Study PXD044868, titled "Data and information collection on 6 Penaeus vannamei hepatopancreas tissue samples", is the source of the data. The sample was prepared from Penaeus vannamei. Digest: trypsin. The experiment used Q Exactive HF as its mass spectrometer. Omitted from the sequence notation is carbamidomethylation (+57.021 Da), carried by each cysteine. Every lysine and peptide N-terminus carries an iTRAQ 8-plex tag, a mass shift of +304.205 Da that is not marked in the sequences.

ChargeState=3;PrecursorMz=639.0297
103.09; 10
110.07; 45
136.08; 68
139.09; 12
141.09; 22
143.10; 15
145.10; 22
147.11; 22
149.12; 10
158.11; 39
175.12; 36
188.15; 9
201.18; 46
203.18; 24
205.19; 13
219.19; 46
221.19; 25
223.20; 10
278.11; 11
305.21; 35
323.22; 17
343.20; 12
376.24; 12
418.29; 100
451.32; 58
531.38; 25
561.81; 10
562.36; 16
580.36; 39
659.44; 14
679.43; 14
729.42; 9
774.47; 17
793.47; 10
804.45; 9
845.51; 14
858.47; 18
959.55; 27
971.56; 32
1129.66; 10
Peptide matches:
* LLQDANYNVEK - 99%
Backbone bonds with an ion: 10 of 10
Observed mass: 1914.067 Da
Stretches of unproven order: none
Interpreted peaks: 418.29 [b1]; 136.08 [imm(Y)]; 451.32 [y1]; 580.36 [y2]; 959.55 [b6]; 531.38 [b2]; 774.47 [b4]; 562.36 [y2-H2O]; 845.51 [b5]; 679.43 [y3]; 659.44 [b3]; 278.11 [NY internal]; 793.47 [y4]